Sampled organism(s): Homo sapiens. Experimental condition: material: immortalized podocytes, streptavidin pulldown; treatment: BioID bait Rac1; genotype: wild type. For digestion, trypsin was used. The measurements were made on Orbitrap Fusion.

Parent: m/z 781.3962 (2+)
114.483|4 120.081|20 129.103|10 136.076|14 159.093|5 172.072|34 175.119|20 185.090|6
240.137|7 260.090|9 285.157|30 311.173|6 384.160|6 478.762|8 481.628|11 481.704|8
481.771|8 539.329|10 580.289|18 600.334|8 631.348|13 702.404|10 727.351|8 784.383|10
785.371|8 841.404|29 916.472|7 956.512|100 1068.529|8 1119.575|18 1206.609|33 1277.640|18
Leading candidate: GNLASYPIDELVDR
How sure: 0.99
Competing matches: none in contention
Formula: C68H108N18O24
Precursor mass error: -0.3 ppm
Cleavages seen: 7 of 13
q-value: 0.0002
Measured neutral mass: 1560.778 Da
Matched peaks:
114.483|4 [?] 120.081|20 [?] 129.103|10 [?] 136.076|14 [imm(Y)] 159.093|5 [?] 172.072|34 [b2] 175.119|20 [y1] 185.090|6 [?]
240.137|7 [?] 260.090|9 [?] 285.157|30 [b3] 311.173|6 [?] 384.160|6 [?] 478.762|8 [y8^2] 481.628|11 [?] 481.704|8 [?]
481.771|8 [?] 539.329|10 [?] 580.289|18 [?] 600.334|8 [?] 631.348|13 [y5] 702.404|10 [?] 727.351|8 [?] 784.383|10 [?]
785.371|8 [?] 841.404|29 [?] 916.472|7 [?] 956.512|100 [y8] 1068.529|8 [?] 1119.575|18 [y9] 1206.609|33 [y10] 1277.640|18 [y11]